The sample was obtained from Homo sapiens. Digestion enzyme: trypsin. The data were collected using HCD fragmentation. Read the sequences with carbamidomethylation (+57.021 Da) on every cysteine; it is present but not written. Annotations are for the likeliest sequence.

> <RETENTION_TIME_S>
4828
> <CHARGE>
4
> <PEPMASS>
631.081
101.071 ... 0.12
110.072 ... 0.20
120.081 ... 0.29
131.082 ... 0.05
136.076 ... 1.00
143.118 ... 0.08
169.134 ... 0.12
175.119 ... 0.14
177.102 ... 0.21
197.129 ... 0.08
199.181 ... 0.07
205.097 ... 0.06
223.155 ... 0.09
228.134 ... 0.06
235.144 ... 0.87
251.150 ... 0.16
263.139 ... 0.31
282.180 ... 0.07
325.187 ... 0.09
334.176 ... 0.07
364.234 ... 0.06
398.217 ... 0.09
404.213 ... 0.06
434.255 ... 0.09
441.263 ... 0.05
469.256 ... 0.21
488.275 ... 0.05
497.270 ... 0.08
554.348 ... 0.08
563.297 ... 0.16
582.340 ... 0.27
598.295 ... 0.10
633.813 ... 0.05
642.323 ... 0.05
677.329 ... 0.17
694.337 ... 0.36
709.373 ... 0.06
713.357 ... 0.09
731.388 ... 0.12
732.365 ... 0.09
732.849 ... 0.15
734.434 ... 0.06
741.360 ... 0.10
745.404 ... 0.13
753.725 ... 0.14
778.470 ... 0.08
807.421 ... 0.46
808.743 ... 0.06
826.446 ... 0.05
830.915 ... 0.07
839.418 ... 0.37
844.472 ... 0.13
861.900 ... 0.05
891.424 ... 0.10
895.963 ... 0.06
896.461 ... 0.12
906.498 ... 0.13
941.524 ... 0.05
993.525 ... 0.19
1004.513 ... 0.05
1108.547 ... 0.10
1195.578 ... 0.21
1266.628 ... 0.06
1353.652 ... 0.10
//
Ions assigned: 101.071 is imm. Q; 110.072 is imm. H; 120.081 is imm. F; 136.076 is imm. Y; 169.134 is internal PV-CO; 175.119 is y1; 197.129 is internal PV; 223.155 is internal LH-CO; 228.134 is internal VQ; 235.144 is a2; 251.150 is internal LH; 263.139 is b2; 325.187 is internal PVQ; 334.176 is b3; 364.234 is internal LHI; 398.217 is internal FLH; 404.213 is y6^2+; 434.255 is y3; 469.256 is internal AFLH; 497.270 is y8^2+; 563.297 is y4; 598.295 is y10^2+; 633.813 is y11^2+; 677.329 is y12^2+; 694.337 is y5; 731.388 is b6; 732.849 is y13-NH3^2+; 741.360 is y13^2+; 753.725 is y20^3+; 807.421 is y6; 839.418 is y15^2+; 844.472 is b7; 895.963 is y16^2+; 896.461 is y16^2+ isotope; 906.498 is y7; 941.524 is b8; 993.525 is y8; 1108.547 is y9; 1195.578 is y10; 1266.628 is y11; 1353.652 is y12
Putative peptide: VYAFLHIPVQSASDSVLMEMKR (99%)
Formula: C113H181N29O32S2; Calculated monoisotopic mass: 2520.2869 Da; Explained intensity: 79%; From protein: Threonylcarbamoyladenosine tRNA methylthiotransferase (CDKAL1, Q5VV42); Residues: 314-335; Taxon: Homo sapiens; Order not shown by the fragments: V1-Y2, F4-H6, M20-K21